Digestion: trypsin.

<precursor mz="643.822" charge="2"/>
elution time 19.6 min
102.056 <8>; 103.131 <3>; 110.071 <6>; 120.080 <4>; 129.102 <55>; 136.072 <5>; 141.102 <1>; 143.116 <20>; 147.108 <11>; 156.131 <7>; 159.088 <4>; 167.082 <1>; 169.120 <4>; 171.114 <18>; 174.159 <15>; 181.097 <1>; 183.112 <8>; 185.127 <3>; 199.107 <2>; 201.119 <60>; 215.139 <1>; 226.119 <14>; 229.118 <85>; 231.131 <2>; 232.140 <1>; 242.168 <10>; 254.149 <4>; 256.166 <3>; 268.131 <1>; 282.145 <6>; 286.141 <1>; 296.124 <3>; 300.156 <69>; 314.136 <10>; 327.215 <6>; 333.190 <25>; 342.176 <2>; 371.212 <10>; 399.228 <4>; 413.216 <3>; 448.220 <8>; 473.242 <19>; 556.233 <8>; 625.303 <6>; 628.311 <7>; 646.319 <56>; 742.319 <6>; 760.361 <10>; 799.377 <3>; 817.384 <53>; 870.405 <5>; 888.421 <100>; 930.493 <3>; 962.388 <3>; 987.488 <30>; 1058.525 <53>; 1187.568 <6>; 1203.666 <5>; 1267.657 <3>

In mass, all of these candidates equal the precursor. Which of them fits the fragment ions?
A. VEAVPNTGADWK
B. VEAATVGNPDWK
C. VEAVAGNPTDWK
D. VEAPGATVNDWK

C
The matched b and y ions number 9 for A, 7 for B, 12 for C and 7 for D.

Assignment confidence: firm, 99%
Ion assignments:
102.056	E immonium
129.102	y1-H2O
171.114	int(AV)
181.097	int(PT-H2O)
199.107	int(PT)
229.118	b2
282.145	b3-H2O
296.124	int(PTD-H2O)
300.156	b3
314.136	int(PTD)
333.190	y2
342.176	int(VAGN)
399.228	b4
448.220	y3
628.311	y5-H2O
646.319	y5
760.361	y6
799.377	y7-H2O
817.384	y7
870.405	y8-H2O
888.421	y8
987.488	y9
1058.525	y10
1187.568	y11